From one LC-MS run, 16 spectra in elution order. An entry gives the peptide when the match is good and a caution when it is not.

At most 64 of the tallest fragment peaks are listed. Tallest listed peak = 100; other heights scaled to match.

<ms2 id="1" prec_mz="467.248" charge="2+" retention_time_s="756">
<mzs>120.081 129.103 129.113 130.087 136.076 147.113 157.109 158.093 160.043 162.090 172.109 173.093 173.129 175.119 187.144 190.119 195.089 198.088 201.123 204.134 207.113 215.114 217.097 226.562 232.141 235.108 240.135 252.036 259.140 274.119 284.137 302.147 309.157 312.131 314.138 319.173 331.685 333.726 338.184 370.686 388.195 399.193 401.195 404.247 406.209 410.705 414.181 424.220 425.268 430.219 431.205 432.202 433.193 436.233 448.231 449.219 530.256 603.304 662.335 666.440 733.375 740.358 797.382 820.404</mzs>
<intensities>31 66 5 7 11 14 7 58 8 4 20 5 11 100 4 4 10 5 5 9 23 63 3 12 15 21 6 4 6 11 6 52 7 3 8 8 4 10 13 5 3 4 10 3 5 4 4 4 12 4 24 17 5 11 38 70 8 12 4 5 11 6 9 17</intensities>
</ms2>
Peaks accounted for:
* 147.113 = y1 +K
* 404.247 = y3 +KE
* 662.335 = y5 +EE
* 733.375 = y6 +A
* 820.404 = y7 +S
* 410.705 = y7(2+)
* 201.123 = b2 +LS
* 129.103 = y1-18
* 130.087 = y1-17
* 173.129 = a2
Sequence: LSAEEKEK - very likely, 90%
Modifications: none
Molecular formula: C39H68N10O16
Species: Fervidobacterium pennivorans

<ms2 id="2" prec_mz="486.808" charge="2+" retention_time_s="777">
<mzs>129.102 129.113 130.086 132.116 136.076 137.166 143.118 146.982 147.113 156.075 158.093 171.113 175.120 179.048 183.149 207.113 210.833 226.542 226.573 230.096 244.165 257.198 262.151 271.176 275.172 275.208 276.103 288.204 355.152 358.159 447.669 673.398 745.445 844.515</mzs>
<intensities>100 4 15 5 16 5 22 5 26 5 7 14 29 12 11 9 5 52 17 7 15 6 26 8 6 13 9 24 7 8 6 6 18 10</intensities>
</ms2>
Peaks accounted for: nothing assigned
Sequence: none found

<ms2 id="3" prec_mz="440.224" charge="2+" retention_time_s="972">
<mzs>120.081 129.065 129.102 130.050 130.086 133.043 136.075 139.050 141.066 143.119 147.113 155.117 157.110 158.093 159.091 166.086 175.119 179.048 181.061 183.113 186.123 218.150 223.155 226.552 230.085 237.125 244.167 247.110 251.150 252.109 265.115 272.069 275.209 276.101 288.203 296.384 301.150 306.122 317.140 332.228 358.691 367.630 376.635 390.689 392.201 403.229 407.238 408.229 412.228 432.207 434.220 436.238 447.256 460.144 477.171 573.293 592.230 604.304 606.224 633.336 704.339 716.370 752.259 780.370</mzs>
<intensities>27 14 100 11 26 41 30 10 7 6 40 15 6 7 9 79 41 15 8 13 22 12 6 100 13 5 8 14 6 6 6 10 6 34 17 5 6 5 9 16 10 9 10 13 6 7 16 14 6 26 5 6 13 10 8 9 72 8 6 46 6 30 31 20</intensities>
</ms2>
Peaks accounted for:
* 147.113 = y1 +K
* 275.209 = y2 +K
* 332.228 = y3 +G
* 447.256 = y4 +D
* 633.336 = y5 +W
* 780.370 = y6 +M(ox)
* 390.689 = y6(2+)
* 247.110 = b2 +VM(ox)
* 129.102 = y1-18
* 130.086 = y1-17
* 716.370 = y6-64
* 358.691 = y6-64(2+)
* 183.113 = b2-64
* 159.091 = imm. W
Sequence: VM(ox)WDGKK - near certain, 98%
Modifications: oxidation on M2
Molecular formula: C39H62N10O11S
Species: Fervidobacterium pennivorans

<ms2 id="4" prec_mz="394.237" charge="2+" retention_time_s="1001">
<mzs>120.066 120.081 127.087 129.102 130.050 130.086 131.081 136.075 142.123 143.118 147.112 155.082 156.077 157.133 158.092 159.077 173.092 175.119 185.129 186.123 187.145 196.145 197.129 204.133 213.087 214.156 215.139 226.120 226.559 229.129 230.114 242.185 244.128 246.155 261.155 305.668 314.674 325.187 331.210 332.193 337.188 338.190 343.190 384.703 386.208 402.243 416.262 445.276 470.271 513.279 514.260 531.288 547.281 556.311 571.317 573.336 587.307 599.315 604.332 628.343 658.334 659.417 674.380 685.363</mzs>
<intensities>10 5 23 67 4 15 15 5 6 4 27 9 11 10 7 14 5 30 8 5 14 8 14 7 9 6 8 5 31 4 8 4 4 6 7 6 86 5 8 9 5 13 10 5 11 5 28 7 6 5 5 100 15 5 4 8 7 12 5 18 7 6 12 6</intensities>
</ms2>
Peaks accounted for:
* 147.112 = y1 +K
* 261.155 = y2 +N
* 332.193 = y3 +A
* 445.276 = y4 +L
* 573.336 = y5 +Q
* 674.380 = y6 +T
* 215.139 = b2 +IT
* 129.102 = y1-18
* 130.086 = y1-17
* 244.128 = y2-17
* 556.311 = y5-17
* 197.129 = b2-18
* 325.187 = b3-18
* 187.145 = a2
Sequence: ITQLANK - near certain, 98%
Modifications: none
Molecular formula: C34H62N10O11
Species: Fervidobacterium pennivorans
Apparently also in the isolation window: TGPDGIAR [z=2] - b2 159.077, y1 175.119, y2 246.155, y4 416.262, y5 531.288, y6 628.343, y7 685.363

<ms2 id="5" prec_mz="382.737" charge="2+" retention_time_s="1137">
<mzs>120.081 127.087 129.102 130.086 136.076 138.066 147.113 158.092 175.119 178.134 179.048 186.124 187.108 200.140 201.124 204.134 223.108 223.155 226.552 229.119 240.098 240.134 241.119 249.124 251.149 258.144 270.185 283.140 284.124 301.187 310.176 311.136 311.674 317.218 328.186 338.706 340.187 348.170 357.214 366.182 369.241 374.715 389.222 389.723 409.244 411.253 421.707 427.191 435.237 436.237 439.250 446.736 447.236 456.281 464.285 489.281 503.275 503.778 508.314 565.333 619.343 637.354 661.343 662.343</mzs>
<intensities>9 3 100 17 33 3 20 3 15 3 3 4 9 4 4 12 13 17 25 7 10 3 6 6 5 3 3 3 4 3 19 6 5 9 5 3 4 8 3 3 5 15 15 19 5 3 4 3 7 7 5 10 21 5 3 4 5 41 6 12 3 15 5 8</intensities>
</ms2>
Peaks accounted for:
* 147.113 = y1 +K
* 204.134 = y2 +G
* 317.218 = y3 +L
* 464.285 = y4 +F
* 565.333 = y5 +T
* 200.140 = b2 +AK
* 301.187 = b3 +T
* 129.102 = y1-18
* 130.086 = y1-17
* 186.124 = y2-18
* 187.108 = y2-17
* 338.706 = y6-17(2+)
* 120.081 = imm. F
Sequence: AKTFLGK - likely, 75%

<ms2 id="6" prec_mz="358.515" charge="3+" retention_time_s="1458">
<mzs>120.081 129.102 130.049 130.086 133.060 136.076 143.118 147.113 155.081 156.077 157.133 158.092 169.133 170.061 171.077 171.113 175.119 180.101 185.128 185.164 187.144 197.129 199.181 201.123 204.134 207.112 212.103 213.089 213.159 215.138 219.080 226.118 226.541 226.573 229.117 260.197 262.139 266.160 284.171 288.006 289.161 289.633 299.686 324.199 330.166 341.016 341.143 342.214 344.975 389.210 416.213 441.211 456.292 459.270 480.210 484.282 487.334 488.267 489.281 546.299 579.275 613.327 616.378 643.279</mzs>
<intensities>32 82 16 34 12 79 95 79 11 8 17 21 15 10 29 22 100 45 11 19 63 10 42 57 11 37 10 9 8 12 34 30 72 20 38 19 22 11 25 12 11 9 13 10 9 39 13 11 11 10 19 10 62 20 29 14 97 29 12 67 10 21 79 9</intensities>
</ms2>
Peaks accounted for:
* 147.113 = y1 +K
* 284.171 = y2 +H
* 484.282 = y4 +TV
* 613.327 = y5 +E
* 215.138 = b2 +TL
* 330.166 = b3 +D
* 129.102 = y1-18
* 130.086 = y1-17
* 266.160 = y2-18
* 197.129 = b2-18
* 187.144 = a2
Sequence: TLDMETVHK - very likely, 90%
Modifications: none
Molecular formula: C45H76N12O16S
Species: Fervidobacterium pennivorans

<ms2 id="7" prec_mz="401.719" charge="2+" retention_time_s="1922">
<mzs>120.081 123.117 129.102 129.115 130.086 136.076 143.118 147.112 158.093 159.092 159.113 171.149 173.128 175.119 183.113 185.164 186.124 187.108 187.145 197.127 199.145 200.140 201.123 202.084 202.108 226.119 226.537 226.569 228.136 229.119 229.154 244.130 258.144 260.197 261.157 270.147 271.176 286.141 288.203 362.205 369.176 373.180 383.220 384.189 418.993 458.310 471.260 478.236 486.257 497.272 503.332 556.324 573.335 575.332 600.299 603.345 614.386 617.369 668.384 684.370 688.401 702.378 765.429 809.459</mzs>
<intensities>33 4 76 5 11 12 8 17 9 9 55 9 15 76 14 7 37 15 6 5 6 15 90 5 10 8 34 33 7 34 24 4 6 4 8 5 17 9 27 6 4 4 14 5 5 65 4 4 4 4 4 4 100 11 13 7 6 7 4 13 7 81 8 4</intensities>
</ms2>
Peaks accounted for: nothing assigned
Sequence: no confident match

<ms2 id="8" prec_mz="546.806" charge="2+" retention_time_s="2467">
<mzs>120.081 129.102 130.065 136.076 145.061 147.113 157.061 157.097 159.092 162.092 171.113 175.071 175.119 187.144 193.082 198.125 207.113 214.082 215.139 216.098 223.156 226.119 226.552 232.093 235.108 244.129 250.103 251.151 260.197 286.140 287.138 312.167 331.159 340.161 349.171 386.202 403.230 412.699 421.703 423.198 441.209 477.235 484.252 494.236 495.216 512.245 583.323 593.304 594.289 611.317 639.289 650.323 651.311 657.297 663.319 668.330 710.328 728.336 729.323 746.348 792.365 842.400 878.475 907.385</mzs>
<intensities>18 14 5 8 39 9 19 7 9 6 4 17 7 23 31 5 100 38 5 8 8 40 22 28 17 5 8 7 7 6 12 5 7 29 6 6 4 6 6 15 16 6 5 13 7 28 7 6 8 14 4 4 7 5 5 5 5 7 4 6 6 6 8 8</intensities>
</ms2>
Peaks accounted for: nothing assigned
Sequence: none found

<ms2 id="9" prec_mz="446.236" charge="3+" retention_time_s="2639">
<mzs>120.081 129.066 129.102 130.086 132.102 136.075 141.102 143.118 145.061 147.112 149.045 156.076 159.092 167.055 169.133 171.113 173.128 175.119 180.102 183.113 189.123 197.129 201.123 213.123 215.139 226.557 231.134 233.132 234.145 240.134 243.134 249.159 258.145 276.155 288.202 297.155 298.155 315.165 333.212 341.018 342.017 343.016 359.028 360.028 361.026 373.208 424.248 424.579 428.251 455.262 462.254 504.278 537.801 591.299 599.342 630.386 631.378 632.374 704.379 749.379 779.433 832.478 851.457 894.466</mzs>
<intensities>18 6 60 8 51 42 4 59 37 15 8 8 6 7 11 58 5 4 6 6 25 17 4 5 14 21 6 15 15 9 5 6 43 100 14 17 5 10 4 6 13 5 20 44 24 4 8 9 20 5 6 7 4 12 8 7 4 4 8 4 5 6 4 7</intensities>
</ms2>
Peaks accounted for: nothing assigned
Sequence: unidentified
Seems to contain ions of: M(ox)LIEKIEEVSK [z=3] - y1 147.112, y2 234.145, y3 333.212, y4 462.254, y5 591.299, y6 704.379, y7 832.478

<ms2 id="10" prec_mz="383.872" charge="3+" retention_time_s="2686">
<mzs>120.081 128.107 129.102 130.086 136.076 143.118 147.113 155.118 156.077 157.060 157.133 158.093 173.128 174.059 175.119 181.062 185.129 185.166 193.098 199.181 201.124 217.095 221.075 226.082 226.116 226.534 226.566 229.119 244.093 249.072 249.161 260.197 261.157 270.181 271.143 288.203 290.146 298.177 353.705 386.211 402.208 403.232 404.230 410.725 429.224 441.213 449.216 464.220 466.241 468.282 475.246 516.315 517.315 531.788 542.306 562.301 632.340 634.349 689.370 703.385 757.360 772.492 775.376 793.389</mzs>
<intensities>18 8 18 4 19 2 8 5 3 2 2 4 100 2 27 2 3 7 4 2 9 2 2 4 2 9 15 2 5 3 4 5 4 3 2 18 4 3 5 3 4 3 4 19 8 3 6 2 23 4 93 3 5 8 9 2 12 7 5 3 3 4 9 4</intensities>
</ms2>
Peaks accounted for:
* 175.119 = y1 +R
* 290.146 = y2 +D
* 353.705 = y5(2+) +FIR
* 410.725 = y6(2+) +N
* 475.246 = y7(2+) +E
* 531.788 = y8(2+) +I
* 201.124 = b2 +SI
* 158.093 = y1-17
* 429.224 = y3-17
* 542.306 = y4-17
* 689.370 = y5-17
* 402.208 = y6-17(2+)
* 466.241 = y7-18(2+)
* 173.128 = a2
* 226.082 = internal EN-18
* 244.093 = internal EN
* 120.081 = imm. F
Sequence: SIENFIRDR - near certain, 98%
Modifications: none
Molecular formula: C49H80N16O16
Species: Fervidobacterium pennivorans

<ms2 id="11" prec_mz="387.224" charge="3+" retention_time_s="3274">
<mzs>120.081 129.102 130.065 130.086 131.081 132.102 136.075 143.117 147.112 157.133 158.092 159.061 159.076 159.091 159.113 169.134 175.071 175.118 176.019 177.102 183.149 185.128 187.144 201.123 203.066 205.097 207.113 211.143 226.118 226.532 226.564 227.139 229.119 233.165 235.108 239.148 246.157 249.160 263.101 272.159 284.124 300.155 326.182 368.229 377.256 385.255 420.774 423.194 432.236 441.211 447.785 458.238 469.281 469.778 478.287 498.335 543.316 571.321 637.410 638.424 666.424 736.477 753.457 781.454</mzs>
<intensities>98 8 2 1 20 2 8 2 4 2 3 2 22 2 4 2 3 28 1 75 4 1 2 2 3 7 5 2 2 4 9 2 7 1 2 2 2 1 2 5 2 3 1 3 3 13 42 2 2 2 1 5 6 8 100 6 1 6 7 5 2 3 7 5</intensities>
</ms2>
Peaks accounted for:
* 175.118 = y1 +R
* 385.255 = y3 +PI
* 498.335 = y4 +I
* 377.256 = y6(2+) +VR
* 420.774 = y7(2+) +S
* 478.287 = y8(2+) +D
* 205.097 = b2 +GF
* 158.092 = y1-17
* 368.229 = y3-17
* 637.410 = y5-17
* 736.477 = y6-17
* 469.281 = y8-18(2+)
* 469.778 = y8-17(2+)
* 177.102 = a2
* 175.071 = internal DS-28
* 183.149 = internal IP-28
* 203.066 = internal DS
* 211.143 = internal IP
* 235.108 = internal FD-28
* 263.101 = internal FD
* 458.238 = internal DSVR
* 120.081 = imm. F
Sequence: GFDSVRIPIR - very likely, 95%
Modifications: none
Molecular formula: C52H86N16O14
Species: Fervidobacterium pennivorans

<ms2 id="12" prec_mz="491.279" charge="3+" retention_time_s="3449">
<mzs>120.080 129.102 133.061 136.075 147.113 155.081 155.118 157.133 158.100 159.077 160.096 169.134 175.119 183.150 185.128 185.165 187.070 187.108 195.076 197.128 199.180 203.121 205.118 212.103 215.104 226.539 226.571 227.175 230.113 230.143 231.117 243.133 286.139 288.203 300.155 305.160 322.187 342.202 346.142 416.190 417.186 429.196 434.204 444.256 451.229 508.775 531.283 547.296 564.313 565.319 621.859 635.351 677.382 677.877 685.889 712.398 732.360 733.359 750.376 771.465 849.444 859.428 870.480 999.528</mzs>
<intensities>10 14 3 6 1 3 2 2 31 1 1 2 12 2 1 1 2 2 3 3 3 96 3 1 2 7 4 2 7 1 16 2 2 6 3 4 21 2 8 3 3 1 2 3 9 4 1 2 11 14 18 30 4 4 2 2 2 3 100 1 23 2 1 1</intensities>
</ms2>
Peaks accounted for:
* 175.119 = y1 +R
* 531.283 = y4 +EIN
* 444.256 = y7(2+) +SLR
* 508.775 = y8(2+) +E
* 565.319 = y9(2+) +L
* 621.859 = y10(2+) +I
* 685.889 = y11(2+) +Q
* 230.113 = b2 +TQ
* 870.480 = y7-17
* 999.528 = y8-17
* 677.382 = y11-17(2+)
* 212.103 = b2-18
* 677.877 = y11-17(2+) isotope
Sequence: TQILESLREINR - very likely, 90%
Modifications: none
Molecular formula: C62H110N20O21
Species: Fervidobacterium pennivorans
Apparently also in the isolation window: MVDAIEFR [z=2] - b2 231.117, y2 322.187, b3 346.142, y3 451.229, y4 564.313, y5 635.351, y6 750.376, y7 849.444

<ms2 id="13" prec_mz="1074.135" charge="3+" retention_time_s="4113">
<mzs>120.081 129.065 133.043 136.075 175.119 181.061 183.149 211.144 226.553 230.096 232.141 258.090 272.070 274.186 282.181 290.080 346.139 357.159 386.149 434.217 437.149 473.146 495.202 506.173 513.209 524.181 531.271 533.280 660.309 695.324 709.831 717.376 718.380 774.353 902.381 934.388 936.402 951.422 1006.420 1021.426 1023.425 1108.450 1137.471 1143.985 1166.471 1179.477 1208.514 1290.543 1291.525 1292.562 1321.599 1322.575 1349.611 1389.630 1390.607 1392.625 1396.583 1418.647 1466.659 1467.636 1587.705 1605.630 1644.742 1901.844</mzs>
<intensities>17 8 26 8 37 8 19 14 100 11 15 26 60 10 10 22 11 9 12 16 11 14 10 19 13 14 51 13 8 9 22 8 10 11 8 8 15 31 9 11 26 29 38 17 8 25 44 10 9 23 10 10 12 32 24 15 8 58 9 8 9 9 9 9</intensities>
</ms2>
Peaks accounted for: nothing assigned
Sequence: unknown

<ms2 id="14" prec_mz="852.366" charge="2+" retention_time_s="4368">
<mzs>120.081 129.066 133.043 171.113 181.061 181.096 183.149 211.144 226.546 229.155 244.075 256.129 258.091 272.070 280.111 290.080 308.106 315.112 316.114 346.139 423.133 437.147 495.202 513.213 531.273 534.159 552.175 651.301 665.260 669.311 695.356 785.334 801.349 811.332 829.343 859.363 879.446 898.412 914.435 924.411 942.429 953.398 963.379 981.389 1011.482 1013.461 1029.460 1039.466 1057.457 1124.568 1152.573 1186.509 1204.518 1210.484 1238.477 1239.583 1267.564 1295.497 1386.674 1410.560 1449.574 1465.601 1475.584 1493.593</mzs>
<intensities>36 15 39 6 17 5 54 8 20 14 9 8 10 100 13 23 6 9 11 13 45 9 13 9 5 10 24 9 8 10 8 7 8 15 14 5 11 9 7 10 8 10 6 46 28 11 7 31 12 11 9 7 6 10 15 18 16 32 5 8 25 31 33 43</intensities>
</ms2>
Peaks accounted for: nothing assigned
Sequence: not identified

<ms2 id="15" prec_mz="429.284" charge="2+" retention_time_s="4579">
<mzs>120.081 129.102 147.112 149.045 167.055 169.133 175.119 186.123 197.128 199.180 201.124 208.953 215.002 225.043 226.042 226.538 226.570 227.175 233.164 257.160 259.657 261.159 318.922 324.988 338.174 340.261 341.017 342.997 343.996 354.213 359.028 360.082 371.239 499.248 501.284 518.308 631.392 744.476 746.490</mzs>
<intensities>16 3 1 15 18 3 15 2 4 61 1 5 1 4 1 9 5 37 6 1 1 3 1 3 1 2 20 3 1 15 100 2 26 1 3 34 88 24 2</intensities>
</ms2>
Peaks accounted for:
* 175.119 = y1 +R
* 371.239 = y3 +PV
* 518.308 = y4 +F
* 259.657 = y4(2+)
* 631.392 = y5 +L
* 744.476 = y6 +L
* 227.175 = b2 +IL
* 340.261 = b3 +L
* 257.160 = y2-17
* 354.213 = y3-17
* 501.284 = y4-17
* 199.180 = a2
* 169.133 = internal PV-28
* 197.128 = internal PV
* 233.164 = internal LF-28
* 261.159 = internal LF
* 120.081 = imm. F
Sequence: ILLFPVR - very likely, 85%
Modifications: none
Molecular formula: C43H72N10O8
Species: Fervidobacterium pennivorans

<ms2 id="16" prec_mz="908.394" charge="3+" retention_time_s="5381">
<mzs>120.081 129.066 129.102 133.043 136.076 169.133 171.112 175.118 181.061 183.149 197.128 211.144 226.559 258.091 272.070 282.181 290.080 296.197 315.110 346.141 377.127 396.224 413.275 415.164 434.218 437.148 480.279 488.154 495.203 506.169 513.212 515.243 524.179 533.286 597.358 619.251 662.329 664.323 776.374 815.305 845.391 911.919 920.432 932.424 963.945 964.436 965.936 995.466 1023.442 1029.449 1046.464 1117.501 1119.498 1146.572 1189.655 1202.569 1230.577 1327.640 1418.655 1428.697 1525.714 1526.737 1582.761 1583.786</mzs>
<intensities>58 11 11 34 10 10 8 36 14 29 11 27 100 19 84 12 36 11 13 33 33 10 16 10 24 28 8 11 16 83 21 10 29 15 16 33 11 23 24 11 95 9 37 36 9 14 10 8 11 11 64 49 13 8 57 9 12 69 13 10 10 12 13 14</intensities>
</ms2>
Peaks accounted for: nothing assigned
Sequence: no reliable match

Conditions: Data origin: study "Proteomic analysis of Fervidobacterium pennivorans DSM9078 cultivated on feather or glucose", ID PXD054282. The specimen is from Fervidobacterium pennivorans DSM 9078. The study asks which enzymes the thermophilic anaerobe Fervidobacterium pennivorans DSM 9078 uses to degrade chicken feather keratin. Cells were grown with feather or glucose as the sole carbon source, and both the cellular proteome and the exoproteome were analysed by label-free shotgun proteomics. Sample details: strain: DSM 9078; genome: CP003260. Proteins were digested with trypsin. For these measurements the instrument was Orbitrap Exploris 480.